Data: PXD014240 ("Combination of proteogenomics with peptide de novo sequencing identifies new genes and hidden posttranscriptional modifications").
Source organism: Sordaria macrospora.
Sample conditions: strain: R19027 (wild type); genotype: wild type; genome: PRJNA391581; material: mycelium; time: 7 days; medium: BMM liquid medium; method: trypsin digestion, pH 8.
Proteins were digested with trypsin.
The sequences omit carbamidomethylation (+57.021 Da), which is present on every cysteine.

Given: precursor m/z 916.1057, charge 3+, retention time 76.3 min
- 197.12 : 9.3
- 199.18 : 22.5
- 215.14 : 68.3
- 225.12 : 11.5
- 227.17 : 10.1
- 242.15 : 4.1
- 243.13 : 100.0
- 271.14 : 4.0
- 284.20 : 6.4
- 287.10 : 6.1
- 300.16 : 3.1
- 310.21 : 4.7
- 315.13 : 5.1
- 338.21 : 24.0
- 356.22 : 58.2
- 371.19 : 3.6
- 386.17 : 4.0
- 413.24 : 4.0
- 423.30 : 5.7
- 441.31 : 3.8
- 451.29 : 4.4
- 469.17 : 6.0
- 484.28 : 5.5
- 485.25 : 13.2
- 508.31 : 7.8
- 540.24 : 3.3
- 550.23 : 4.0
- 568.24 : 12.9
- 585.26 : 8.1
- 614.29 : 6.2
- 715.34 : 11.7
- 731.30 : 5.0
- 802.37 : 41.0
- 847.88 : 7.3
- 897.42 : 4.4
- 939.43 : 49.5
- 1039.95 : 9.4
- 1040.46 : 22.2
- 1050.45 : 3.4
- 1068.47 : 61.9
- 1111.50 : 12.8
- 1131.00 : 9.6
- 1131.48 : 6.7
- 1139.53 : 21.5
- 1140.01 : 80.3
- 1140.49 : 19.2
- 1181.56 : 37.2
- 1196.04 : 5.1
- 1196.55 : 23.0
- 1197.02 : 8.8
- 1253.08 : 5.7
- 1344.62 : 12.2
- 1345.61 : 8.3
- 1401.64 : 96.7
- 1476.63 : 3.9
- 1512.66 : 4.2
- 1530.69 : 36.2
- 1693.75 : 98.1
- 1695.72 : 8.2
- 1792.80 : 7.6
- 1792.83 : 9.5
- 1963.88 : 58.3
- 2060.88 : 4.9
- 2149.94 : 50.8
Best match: EILIGAADGNVYEGYIEHSTEFYR
Confidence: near certain
Modifications: none
Molecular formula: C124H180N30O41
Calculated monoisotopic mass: 2745.2922 Da
Error: +1.1 ppm
Intensity explained: 75%
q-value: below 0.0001
Protein match: Pep3/Vps18/deep orange domain-containing protein (SMACR_05357, A0A8S8ZDY3)
Observed mass: 2745.295 Da
Labelled peaks:
- 197.12 : 9.3 = ?
- 199.18 : 22.5 = internal IL-CO
- 215.14 : 68.3 = a2+
- 225.12 : 11.5 = b2-H2O+
- 227.17 : 10.1 = internal IL
- 242.15 : 4.1 = internal IGA
- 243.13 : 100.0 = b2+
- 271.14 : 4.0 = internal GNV
- 284.20 : 6.4 = internal LIG
- 287.10 : 6.1 = internal DGN
- 300.16 : 3.1 = ?
- 310.21 : 4.7 = ?
- 315.13 : 5.1 = internal GAAD
- 338.21 : 24.0 = b3-H2O+
- 356.22 : 58.2 = b3+
- 371.19 : 3.6 = ?
- 386.17 : 4.0 = internal DGNV
- 413.24 : 4.0 = ?
- 423.30 : 5.7 = ?
- 441.31 : 3.8 = ?
- 451.29 : 4.4 = b4-H2O+
- 469.17 : 6.0 = ?
- 484.28 : 5.5 = ?
- 485.25 : 13.2 = y3+
- 508.31 : 7.8 = b5-H2O+
- 540.24 : 3.3 = ?
- 550.23 : 4.0 = ?
- 568.24 : 12.9 = ?
- 585.26 : 8.1 = ?
- 614.29 : 6.2 = y4+
- 715.34 : 11.7 = y5+
- 731.30 : 5.0 = ?
- 802.37 : 41.0 = y6+
- 847.88 : 7.3 = ?
- 897.42 : 4.4 = ?
- 939.43 : 49.5 = y7+
- 1039.95 : 9.4 = ?
- 1040.46 : 22.2 = ?
- 1050.45 : 3.4 = y8-H2O+
- 1068.47 : 61.9 = y8+
- 1111.50 : 12.8 = ?
- 1131.00 : 9.6 = ?
- 1131.48 : 6.7 = ?
- 1139.53 : 21.5 = ?
- 1140.01 : 80.3 = ?
- 1140.49 : 19.2 = ?
- 1181.56 : 37.2 = y9+
- 1196.04 : 5.1 = y21++
- 1196.55 : 23.0 = b22-NH3++
- 1197.02 : 8.8 = ?
- 1253.08 : 5.7 = ?
- 1344.62 : 12.2 = y10+
- 1345.61 : 8.3 = ?
- 1401.64 : 96.7 = y11+
- 1476.63 : 3.9 = ?
- 1512.66 : 4.2 = y12-H2O+
- 1530.69 : 36.2 = y12+
- 1693.75 : 98.1 = y13+
- 1695.72 : 8.2 = ?
- 1792.80 : 7.6 = ?
- 1792.83 : 9.5 = y14+
- 1963.88 : 58.3 = y16+
- 2060.88 : 4.9 = y17-H2O+
- 2149.94 : 50.8 = y18+